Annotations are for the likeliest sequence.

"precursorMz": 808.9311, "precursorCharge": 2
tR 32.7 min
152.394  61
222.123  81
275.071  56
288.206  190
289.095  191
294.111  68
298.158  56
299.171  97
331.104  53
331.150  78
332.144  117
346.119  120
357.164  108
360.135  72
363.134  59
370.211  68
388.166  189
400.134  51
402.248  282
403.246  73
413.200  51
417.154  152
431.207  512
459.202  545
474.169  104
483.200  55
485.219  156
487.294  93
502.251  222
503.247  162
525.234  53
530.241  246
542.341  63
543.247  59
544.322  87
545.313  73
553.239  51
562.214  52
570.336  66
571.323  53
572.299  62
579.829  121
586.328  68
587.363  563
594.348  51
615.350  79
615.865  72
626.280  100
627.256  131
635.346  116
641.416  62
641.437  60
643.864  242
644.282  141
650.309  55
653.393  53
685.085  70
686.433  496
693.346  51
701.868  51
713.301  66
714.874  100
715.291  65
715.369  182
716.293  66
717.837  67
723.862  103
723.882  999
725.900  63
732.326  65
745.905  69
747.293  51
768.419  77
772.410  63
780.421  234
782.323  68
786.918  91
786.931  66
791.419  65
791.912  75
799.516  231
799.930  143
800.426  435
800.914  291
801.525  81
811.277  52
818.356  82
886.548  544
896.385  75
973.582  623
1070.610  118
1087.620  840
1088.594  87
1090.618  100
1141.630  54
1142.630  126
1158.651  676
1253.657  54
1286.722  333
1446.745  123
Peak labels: 288.206 y(2), 402.248 y(3), 587.363 y(4), 686.433 y(5), 799.516 y(6), 886.548 y(7), 973.582 y(8), 487.294 y(8)^2, 1087.620 y(9), 544.322 y(9)^2, 1158.651 y(10), 579.829 y(10)^2, 615.350 y(11)^2, 1286.722 y(12), 643.864 y(12)^2, 1446.745 y(13), 723.882 y(13)^2, 780.421 y(14)^2, 388.166 b(4), 459.202 b(5), 530.241 b(6), 644.282 b(7), 818.356 b(9), 570.336 y(4)-17, 1070.610 y(9)-17, 1141.630 y(10)-17, 571.323 y(10)-17^2, 635.346 y(12)-17^2, 714.874 y(13)-18^2, 715.369 y(13)-17^2, 626.280 b(7)-18, 627.256 b(7)-17, 713.301 b(8)-18, 431.207 a(5), 799.930 p-18^2, 800.426 p-17^2, 289.095 int C[+57.0215]GA, 360.135 int C[+57.0215]GAA
Peptide call: GLC[+57.0215]GAANSSIVK[+57.0215]NIR, good
Modified residues: carbamidomethylation on C3 and carbamidomethylation on K12
Molecular formula: C66H117N23O22S
Mass error: +0.8 ppm
Explained intensity: 67%
Cleavages seen: 13 of 14
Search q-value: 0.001
Order not shown by the fragments: I14-R15

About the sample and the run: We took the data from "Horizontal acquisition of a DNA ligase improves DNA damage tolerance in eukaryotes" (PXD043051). Organism of origin: Adineta vaga. The sample: material: whole animal soluble protein extract. The protease here was trypsin. Data were collected on timsTOF Pro.